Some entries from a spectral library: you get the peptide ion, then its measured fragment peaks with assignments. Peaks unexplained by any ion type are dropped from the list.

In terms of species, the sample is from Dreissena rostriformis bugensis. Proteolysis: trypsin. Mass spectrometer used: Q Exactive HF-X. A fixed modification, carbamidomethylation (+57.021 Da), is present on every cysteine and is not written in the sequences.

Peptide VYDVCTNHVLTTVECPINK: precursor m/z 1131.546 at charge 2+
129.102 250 y1-H2O
130.087 118 y1-NH3
133.043 96 imm C(cam)
136.075 145 imm Y
183.148 299 internal-PI-CO
211.144 93 internal-PI
235.143 103 a2
244.129 145 y2-NH3
261.156 935 y2
263.139 136 b2
325.188 112 internal-PIN
371.174 249 internal-CPI
378.166 636 b3
454.266 232 y4-NH3
471.293 999 y4
477.236 148 b4
614.302 183 y5-NH3
631.321 415 y5
760.354 205 y6
942.957 126 y16^2
960.476 227 y8
989.411 468 b8
1001.463 115 b17^2
1061.510 263 y9
1123.038 158 p-NH3^2
1174.612 460 y10
1201.566 290 b10
1273.674 178 y11
1410.741 120 y12
1631.767 148 b14
Reliability: 99%

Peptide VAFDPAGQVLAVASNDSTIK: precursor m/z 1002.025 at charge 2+
101.071 166 imm Q
120.081 473 imm F
129.102 281 y1-H2O
130.087 124 y1-NH3
141.102 122 internal-PA-CO
143.118 355 a2
147.113 325 y1
169.097 434 internal-PA
171.113 573 b2
226.118 244 internal-PAG
263.103 194 internal-FD
285.156 214 internal-GQV
334.140 245 internal-AFD
354.178 642 internal-PAGQ
361.243 125 y3
433.207 324 b4
448.275 256 y4
566.327 163 internal-PAGQVL
764.376 436 y7
785.925 290 y16^2
835.413 925 y8
885.445 184 b9
934.483 806 y9
1005.529 996 y10
1101.570 139 y11-NH3
1118.604 999 y11
1402.751 319 y14
1570.827 412 y16
Reliability: 99%

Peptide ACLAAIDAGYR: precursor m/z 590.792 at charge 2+
136.076 315 imm Y
175.119 444 y1
204.080 211 a2
232.075 835 b2
244.092 124 internal-DAG
345.159 366 b3
466.240 651 y4
581.269 270 y5
694.351 299 y6
765.388 567 y7
836.424 999 y8
949.509 779 y9
Reliability: 99%